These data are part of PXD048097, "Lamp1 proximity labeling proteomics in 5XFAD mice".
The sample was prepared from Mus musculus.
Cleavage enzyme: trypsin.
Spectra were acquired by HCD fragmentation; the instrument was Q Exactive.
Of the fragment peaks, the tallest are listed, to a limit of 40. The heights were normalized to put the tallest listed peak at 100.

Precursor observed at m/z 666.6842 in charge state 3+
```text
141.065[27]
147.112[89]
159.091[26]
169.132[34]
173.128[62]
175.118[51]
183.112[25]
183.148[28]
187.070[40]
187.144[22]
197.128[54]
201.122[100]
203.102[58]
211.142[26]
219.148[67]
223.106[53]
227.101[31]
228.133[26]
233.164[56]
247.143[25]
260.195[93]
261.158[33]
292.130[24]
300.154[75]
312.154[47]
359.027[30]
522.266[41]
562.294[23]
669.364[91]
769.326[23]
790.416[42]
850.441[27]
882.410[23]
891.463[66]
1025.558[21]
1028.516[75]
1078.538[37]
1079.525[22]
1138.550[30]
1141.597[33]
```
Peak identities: 147.11 is y1, 260.20 is y2, 790.42 is y7, 891.46 is y8, 1028.52 is y9, 1141.60 is y10, 669.36 is y12++, 187.07 is b2, 300.15 is b3, 562.29 is y10-H2O++, 312.15 is internal VDP
Ranking:
- ADIFVDPVLHTAC[+57.0215]ALDIK (prob. 0.99)
Bonds covered: 9 of 17
Protein: Golgi apparatus protein 1 (Glg1, Q61543)
Protein positions: 1055-1072
Order not fixed by the main ion series: A1-D2, F4-D6, P7-V8, A12-D16